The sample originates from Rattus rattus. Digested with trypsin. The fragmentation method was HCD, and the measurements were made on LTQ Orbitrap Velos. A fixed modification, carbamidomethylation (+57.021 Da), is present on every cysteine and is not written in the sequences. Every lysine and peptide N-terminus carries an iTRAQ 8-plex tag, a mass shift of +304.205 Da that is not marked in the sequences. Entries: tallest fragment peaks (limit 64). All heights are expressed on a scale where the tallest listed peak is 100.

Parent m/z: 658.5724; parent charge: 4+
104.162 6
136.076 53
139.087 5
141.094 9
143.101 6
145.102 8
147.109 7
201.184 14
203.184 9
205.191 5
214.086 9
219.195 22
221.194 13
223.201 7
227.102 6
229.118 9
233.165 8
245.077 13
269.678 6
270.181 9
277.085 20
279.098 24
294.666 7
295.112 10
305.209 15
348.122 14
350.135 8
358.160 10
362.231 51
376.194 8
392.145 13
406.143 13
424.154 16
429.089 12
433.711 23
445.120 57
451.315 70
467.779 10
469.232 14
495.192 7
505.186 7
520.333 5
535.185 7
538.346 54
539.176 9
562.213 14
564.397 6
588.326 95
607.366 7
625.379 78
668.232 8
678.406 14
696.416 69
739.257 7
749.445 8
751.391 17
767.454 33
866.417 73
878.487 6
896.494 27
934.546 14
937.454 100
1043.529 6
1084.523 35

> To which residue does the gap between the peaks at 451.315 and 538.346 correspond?
A difference of 87.031 is observed; it matches serine (S), residue mass 87.032.

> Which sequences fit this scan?
GPEYDAFLDEFM(+15.99)EAASSK, very high

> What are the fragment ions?
imm. Y (136.076) | internal-PE (227.102) | internal-LD (229.118) | internal-DE (245.077) | y2^2 (269.678) | internal-M(+15.99)E (277.085) | internal-YD (279.098) | internal-FM(+15.99) (295.112) | tag ion (305.209) | internal-M(+15.99)EA (348.122) | internal-YDA (350.135) | internal-LDE (358.160) | b1 (362.231) | internal-DEF (392.145) | internal-EFM(+15.99)-H2O (406.143) | internal-EFM(+15.99) (424.154) | y1 (451.315) | internal-FM(+15.99)EA (495.192) | internal-PEYD (505.186) | y2-H2O (520.333) | y2 (538.346) | internal-DEFM(+15.99) (539.176) | b3 (588.326) | y3-H2O (607.366) | y3 (625.379) | y4-H2O (678.406) | y4 (696.416) | y5-H2O (749.445) | b4 (751.391) | y5 (767.454) | b5 (866.417) | y6-H2O (878.487) | y6 (896.494) | b6 (937.454) | y7 (1043.529) | b7 (1084.523)

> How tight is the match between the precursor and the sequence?
The computed m/z is 658.5741; the error is therefore -2.5 ppm.